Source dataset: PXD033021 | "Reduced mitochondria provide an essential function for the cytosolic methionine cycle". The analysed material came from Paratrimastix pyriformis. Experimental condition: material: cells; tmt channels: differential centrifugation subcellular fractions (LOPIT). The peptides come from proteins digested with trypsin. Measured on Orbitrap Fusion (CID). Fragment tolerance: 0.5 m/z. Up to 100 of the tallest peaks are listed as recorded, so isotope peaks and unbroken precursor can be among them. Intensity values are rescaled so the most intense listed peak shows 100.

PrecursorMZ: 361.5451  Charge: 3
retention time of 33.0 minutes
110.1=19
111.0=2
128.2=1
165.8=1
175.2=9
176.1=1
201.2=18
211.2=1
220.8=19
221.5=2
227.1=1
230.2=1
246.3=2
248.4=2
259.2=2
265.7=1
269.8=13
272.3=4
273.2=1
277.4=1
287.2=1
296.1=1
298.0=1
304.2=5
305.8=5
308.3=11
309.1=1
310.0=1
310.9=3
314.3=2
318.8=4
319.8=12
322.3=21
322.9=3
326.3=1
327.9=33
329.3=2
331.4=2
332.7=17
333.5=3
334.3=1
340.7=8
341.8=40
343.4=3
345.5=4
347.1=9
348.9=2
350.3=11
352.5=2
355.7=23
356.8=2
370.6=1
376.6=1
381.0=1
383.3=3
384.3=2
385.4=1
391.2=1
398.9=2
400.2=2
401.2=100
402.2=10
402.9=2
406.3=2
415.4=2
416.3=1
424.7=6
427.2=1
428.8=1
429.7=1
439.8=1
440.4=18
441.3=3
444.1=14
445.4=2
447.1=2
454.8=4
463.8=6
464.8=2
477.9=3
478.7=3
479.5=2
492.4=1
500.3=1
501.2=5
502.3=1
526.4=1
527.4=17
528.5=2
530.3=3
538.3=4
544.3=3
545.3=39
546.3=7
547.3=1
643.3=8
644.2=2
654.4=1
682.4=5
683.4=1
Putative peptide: [+229.1629]-TLTHPER, probability 95%
PTMs: a TMT 6/10/11-plex tag on the N-terminus | Formula: C44[13C]4H80N13[15N]O14 | Error: +4.8 ppm | Bonds covered: 5 of 6 | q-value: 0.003 | Protein: 6-deoxyerythronolide-B synthase EryA1 (PAPYR_2110, A0ABQ8UUU9) | Organism: Paratrimastix pyriformis | Order not shown by the fragments: T1-L2
Interpreted peaks:
m/z 110.1: Imm-H
m/z 175.2: y1
m/z 201.2: y3++
m/z 269.8: y4++
m/z 304.2: y2
m/z 332.7: b4-H2O++
m/z 341.8: b4++
m/z 355.7: precursor-H2O+++
m/z 401.2: y3
m/z 402.2: y3 M+1
m/z 444.1: b2
m/z 454.8: b6++
m/z 527.4: b3-H2O
m/z 528.5: b3-H2O M+1
m/z 538.3: y4
m/z 545.3: b3
m/z 546.3: b3 M+1
m/z 682.4: b4
m/z 683.4: b4 M+1